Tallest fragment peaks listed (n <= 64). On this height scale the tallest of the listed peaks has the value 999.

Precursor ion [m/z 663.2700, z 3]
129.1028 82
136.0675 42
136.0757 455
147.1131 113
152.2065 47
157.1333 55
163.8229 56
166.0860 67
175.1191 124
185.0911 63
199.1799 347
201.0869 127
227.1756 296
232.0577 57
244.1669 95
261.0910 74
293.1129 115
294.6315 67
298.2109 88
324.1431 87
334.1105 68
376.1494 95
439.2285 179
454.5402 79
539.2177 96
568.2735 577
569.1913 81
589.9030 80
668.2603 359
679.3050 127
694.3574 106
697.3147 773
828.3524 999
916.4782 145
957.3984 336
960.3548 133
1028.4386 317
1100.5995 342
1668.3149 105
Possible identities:
  VM[+15.9949]EYEYEAEMEETYR | 0.99
Error: +0.9 ppm; Bond coverage: 10 of 14; From protein: YLP motif-containing protein 1 (YLPM1, P49750); Location: 1896-1910
Ions assigned:
- 828.3524: y6
- 697.3147: y5
- 568.2735: y4
- 136.0757: imm. Y
- 668.2603: b5
- 957.3984: y7
- 1028.4386: y8
- 439.2285: y3
- 201.0869: int(EA)
- 679.3050: y5-H2O
- 175.1191: y1
- 293.1129: int(EY)
- 539.2177: b4
- 376.1494: b3
- 569.1913: int(M[+15.9949]EYE)
- 261.0910: int(EM)

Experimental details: Organism of origin: Homo sapiens. The sample was digested using trypsin. The method of fragmentation was HCD.